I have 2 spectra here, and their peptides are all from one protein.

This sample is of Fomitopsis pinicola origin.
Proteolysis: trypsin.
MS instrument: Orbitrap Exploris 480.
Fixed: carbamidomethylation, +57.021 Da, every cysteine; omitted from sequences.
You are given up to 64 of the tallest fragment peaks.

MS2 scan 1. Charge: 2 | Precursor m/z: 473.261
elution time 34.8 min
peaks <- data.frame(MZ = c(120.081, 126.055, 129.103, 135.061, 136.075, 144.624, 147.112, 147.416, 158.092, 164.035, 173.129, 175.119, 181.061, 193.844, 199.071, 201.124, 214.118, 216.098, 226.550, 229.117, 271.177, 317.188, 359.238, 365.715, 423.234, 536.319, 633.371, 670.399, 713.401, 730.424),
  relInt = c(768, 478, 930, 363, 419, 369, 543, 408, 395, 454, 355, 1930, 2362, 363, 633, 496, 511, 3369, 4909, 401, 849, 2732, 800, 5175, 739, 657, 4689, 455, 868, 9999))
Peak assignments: y1 +R at 175.119 | y3 +FT at 423.234 | y4 +L at 536.319 | y5 +P at 633.371 | y5 2+ at 317.188 | y6 +P at 730.424 | y6 2+ at 365.715 | b2 +SQ at 216.098 | y1-NH3 at 158.092 | y6-NH3 at 713.401 | b2-NH3 at 199.071 | F immonium at 120.081
Likeliest peptide: SQPPLFTR 0.99

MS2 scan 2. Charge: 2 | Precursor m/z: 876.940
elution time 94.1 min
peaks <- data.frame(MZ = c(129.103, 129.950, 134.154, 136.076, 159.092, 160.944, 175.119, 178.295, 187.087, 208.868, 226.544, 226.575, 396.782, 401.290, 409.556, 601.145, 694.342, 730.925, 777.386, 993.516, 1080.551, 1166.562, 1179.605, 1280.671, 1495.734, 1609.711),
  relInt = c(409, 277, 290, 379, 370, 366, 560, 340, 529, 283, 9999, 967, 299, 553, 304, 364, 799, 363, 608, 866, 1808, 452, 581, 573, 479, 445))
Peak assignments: y1 +R at 175.119 | y3 +LI at 401.290 | y8 at 993.516 | y9 +S at 1080.551 | y10 +V at 1179.605 | y11 +T at 1280.671 | y13 +SQ at 1495.734 | Y immonium at 136.076 | W immonium at 159.092
Likeliest peptide: AWSQTVSGYWADLIR 0.99

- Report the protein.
  Trehalase (FOMPIDRAFT_121769, S8E6J1, Fomitopsis schrenkii).

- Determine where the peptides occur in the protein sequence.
  AWSQTVSGYWADLIR (164-178), SQPPLFTR (266-273).

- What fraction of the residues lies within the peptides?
  3% of the sequence (23 out of 756 residues).